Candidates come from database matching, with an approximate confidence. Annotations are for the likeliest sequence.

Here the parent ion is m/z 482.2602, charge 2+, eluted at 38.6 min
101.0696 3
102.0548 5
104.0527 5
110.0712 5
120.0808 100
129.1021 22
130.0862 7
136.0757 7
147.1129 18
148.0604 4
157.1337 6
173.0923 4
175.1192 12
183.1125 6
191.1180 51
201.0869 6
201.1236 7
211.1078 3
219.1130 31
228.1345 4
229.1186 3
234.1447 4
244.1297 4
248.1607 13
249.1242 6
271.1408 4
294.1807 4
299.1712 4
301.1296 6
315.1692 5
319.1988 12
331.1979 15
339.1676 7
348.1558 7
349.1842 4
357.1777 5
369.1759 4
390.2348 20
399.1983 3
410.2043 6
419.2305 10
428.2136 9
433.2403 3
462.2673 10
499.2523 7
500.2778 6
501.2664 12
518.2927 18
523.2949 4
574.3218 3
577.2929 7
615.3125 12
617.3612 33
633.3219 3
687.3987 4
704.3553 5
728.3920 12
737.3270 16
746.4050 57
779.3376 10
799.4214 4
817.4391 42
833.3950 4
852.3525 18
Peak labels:
120.0808: F immonium
817.4391: y(7)-NH3
129.1021: y(1)-H2O
518.2927: b(4)
147.1129: y(1)
331.1979: y(3)
501.2664: b(4)-NH3
615.3125: b(5)-H2O
428.2136: y(4)-H2O
130.0862: y(1)-NH3
249.1242: a(2)
500.2778: b(4)-H2O
102.0548: a(1)
357.1777: b(6)-NH3++
687.3987: y(6)
234.1447: y(2)
574.3218: y(5)
633.3219: b(5)
Interpretation: EFLKDPSK
Confidence: 99%
Explained intensity: 39%
Cleavages seen: 6 of 7
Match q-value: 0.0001
Neutral mass: 962.506 Da
Further peaks fit a co-eluting peptide: FAEVQAATK, 2+, precursor 482.76. Ions: b(2) 219.1130, y(2) 248.1607, y(3) 319.1988, b(3) 348.1558, y(4) 390.2348, y(6) 617.3612, y(7) 746.4050

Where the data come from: Sample conditions: organism: Cuerna striata; material: spermatostyles (pooled from several males); extract: SDS-PAGE gel slice, in-gel tryptic digest; fraction: gel slice 2. Proteins were subjected to digestion with trypsin. MS instrument: Orbitrap Fusion Lumos.